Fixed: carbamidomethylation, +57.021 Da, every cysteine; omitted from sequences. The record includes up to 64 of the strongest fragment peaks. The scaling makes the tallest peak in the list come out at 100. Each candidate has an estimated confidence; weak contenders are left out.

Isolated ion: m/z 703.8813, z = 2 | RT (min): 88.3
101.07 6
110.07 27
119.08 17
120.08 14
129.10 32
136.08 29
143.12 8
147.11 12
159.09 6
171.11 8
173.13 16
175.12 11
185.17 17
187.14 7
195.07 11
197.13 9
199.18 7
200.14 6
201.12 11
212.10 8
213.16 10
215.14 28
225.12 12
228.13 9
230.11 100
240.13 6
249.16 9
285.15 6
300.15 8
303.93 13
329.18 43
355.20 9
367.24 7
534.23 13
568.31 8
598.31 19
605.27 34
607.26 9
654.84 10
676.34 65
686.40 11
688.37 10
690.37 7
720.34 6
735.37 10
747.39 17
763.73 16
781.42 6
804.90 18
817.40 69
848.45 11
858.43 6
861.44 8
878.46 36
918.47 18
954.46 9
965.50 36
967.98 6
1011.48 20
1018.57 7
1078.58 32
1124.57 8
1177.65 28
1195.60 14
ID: TQVLSPDSLFTAK 0.99
Modifications: none
Molecular formula: C63H103N15O21
Mass error: +2.0 ppm
Explained intensity: 34%
Backbone bonds with an ion: 5 of 12
Source protein: Afadin (Afdn, Q9QZQ1)
Interpreted peaks:
101.07 6 immonium Q
110.07 27 unassigned
119.08 17 unassigned
120.08 14 immonium F
129.10 32 y1-H2O+
136.08 29 unassigned
143.12 8 unassigned
147.11 12 y1+
159.09 6 unassigned
171.11 8 unassigned
173.13 16 unassigned
175.12 11 unassigned
185.17 17 unassigned
187.14 7 unassigned
195.07 11 unassigned
197.13 9 unassigned
199.18 7 unassigned
200.14 6 y2-H2O+
201.12 11 y2-NH3+
212.10 8 b2-H2O+
213.16 10 unassigned
215.14 28 unassigned
225.12 12 unassigned
228.13 9 unassigned
230.11 100 b2+
240.13 6 unassigned
249.16 9 unassigned
285.15 6 unassigned
300.15 8 unassigned
303.93 13 unassigned
329.18 43 b3+
355.20 9 unassigned
367.24 7 unassigned
534.23 13 unassigned
568.31 8 unassigned
598.31 19 unassigned
605.27 34 unassigned
607.26 9 unassigned
654.84 10 unassigned
676.34 65 unassigned
686.40 11 unassigned
688.37 10 unassigned
690.37 7 unassigned
720.34 6 unassigned
735.37 10 unassigned
747.39 17 unassigned
763.73 16 unassigned
781.42 6 unassigned
804.90 18 unassigned
817.40 69 unassigned
848.45 11 unassigned
858.43 6 unassigned
861.44 8 y8-NH3+
878.46 36 y8+
918.47 18 unassigned
954.46 9 unassigned
965.50 36 y9+
967.98 6 unassigned
1011.48 20 unassigned
1018.57 7 unassigned
1078.58 32 y10+
1124.57 8 unassigned
1177.65 28 y11+
1195.60 14 unassigned
Likely also present: ELGLNPEKVNIDGGAIALGHPLGASGCR/4 at m/z 704.62, with 175.12 = y1+, 300.15 = b3+, 607.26 = y6+, 817.40 = y8+, 954.46 = y9+, 1011.48 = y10+, 1124.57 = y11+, 1195.60 = y12+

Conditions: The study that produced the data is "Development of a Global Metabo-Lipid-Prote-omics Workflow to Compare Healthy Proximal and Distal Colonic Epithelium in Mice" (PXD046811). Source species: Mus musculus. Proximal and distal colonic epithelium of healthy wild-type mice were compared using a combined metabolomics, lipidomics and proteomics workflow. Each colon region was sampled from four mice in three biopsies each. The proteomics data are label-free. Enzyme used for proteolysis: trypsin. Instrument used: Q Exactive HF-X. Fragmentation used: HCD.